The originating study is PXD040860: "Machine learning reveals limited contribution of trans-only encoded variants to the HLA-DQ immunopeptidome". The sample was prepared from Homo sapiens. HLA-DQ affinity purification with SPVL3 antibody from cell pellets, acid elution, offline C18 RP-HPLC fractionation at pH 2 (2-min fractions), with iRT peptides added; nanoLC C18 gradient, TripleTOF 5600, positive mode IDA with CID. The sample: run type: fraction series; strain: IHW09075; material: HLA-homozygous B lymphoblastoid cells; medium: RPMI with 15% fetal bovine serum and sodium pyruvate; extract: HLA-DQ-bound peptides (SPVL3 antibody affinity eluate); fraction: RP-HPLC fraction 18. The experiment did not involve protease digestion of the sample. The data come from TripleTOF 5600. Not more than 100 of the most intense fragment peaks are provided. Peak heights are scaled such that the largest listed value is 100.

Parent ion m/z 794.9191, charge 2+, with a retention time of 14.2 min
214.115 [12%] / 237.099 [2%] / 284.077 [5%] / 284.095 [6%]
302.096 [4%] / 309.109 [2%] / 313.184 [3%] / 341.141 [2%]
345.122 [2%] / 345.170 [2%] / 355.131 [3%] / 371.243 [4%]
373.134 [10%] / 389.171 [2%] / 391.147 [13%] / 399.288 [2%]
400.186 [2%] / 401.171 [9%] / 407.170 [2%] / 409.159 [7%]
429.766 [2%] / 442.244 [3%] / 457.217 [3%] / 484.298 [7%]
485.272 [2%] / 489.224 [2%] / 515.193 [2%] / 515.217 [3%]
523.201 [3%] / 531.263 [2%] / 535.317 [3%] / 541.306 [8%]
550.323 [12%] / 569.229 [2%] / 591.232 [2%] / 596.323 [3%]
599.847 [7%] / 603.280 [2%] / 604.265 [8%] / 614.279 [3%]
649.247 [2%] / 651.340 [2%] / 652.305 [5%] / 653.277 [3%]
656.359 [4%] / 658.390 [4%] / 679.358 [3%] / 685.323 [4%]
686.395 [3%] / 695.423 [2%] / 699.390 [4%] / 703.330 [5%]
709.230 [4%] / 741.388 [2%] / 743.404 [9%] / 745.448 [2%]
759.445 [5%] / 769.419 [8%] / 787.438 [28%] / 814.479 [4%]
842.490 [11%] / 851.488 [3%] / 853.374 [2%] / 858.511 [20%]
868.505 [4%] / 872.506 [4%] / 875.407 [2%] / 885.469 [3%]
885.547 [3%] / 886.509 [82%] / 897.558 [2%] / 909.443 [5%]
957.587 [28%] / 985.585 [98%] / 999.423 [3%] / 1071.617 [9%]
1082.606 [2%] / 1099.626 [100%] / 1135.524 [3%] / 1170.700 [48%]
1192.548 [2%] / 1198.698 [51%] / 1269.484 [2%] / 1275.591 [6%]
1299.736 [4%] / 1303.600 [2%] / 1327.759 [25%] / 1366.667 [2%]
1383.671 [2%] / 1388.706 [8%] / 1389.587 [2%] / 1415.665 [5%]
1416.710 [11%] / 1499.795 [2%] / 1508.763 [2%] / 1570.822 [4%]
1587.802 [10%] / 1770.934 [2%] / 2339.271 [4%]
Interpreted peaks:
  391.147 y_4
  604.265 y_6 +NV
  703.330 y_7 +V
  484.298 b_4
  686.395 b_6 +TT
  787.438 b_7 +T
  886.509 b_8 +V
  985.585 b_9 +V
  1099.626 b_10 +N
  550.323 b_10(2+)
  1198.698 b_11 +V
  599.847 b_11(2+)
  1327.759 b_12 +E
  1499.795 b_14 +GD
  373.134 y_4-H2O
  685.323 y_7-H2O
  885.469 y_9-H2O
  769.419 b_7-H2O
  868.505 b_8-H2O
  1082.606 b_10-NH3
  541.306 b_10-H2O(2+)
  741.388 b_14-H2O(2+)
  658.390 a_6
  759.445 a_7
  858.511 a_8
  957.587 a_9
  1071.617 a_10
  1170.700 a_11
  1299.736 a_12
  400.186 int(NVEG)
  401.171 int(VEGD)
Suggested sequence: IVDRTTTVVNVEGDA (0.99)
PTMs: none; Chemical formula: C66H113N19O26; Calculated monoisotopic mass: 1587.8104 Da; Mass error: +8.3 ppm; Protein: Neutral amino acid transporter A (SLC1A4, P43007); Position in protein: 454-468; Order taken from the database: I1-R4, G13-D14